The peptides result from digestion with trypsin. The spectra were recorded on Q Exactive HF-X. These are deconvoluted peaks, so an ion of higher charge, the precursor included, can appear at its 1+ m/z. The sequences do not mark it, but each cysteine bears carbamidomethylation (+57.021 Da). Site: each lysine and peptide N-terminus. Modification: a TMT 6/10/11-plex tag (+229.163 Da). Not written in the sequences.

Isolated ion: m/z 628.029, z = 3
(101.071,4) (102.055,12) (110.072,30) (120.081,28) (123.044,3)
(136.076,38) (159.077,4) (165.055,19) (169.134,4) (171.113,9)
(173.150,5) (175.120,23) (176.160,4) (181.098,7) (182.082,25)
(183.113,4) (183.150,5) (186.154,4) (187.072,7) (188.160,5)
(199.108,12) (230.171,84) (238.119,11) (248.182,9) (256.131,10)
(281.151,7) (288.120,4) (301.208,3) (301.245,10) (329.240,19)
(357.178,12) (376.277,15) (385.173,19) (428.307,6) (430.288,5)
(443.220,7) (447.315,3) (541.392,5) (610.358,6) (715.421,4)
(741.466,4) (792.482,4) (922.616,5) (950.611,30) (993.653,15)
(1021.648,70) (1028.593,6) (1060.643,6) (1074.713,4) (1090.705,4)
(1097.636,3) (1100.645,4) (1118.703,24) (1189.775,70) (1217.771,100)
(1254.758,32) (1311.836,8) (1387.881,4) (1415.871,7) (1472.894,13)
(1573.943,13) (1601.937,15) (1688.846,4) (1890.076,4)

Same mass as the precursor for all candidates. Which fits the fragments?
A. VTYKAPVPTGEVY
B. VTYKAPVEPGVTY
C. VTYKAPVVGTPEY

The answer is A, VTYKAPVPTGEVY. Ion types: b and y; matched: 11 for A, 7 for B and 7 for C.

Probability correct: 0.99
Peak annotations:
182.08 → y1
281.15 → y2
329.24 → b1
430.29 → b2
950.61 → b4
1021.65 → b5
1118.70 → b6
1217.77 → b7
1415.87 → b9
1472.89 → b10
1601.94 → b11
301.25 → a1
922.62 → a4
993.65 → a5
1090.71 → a6
1189.78 → a7
1387.88 → a9
1573.94 → a11
238.12 → internal PTG-H2O
256.13 → internal PTG
288.12 → internal TGE
385.17 → internal PTGE
102.06 → imm(E)
136.08 → imm(Y)
230.17 → tag ion